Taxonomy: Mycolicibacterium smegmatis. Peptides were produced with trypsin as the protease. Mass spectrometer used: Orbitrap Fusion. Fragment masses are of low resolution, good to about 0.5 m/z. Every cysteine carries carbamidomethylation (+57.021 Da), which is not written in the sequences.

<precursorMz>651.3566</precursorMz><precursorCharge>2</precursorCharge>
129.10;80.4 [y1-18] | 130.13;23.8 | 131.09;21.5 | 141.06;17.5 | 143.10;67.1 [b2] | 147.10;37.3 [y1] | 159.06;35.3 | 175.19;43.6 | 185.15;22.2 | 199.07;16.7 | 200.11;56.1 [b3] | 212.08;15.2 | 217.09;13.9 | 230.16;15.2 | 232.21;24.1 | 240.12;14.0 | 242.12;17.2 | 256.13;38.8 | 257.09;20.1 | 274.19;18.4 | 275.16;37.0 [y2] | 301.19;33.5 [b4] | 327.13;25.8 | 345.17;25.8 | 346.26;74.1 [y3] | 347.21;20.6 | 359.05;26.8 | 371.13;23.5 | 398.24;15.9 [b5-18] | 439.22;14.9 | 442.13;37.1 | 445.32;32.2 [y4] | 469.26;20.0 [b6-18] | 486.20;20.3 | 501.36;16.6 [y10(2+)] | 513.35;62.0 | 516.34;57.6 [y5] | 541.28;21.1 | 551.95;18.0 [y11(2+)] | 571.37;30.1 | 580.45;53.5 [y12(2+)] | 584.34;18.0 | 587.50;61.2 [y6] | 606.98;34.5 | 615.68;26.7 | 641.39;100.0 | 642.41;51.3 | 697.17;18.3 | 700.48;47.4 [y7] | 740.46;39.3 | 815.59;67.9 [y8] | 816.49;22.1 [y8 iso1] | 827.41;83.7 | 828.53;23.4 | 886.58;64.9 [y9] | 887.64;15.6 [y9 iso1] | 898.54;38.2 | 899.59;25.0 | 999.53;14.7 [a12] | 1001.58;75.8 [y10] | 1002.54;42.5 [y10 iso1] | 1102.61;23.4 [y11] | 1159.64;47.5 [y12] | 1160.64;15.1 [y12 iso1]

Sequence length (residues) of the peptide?
It has 14 residues.

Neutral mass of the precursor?
Neutral mass = 2 × (m/z − 1.00728) = 1300.699 Da.

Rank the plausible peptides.
AAGTDADLAAVAKK, 99%

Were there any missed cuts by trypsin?
No cut occurred after K13, so the count is 1.

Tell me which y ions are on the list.
y1, y2, y3, y4, y5, y6, y7, y8, y9, y10, y11 and y12.

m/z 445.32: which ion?
m/z 445.32: y4, the last 4 residues (VAKK), charge 1+.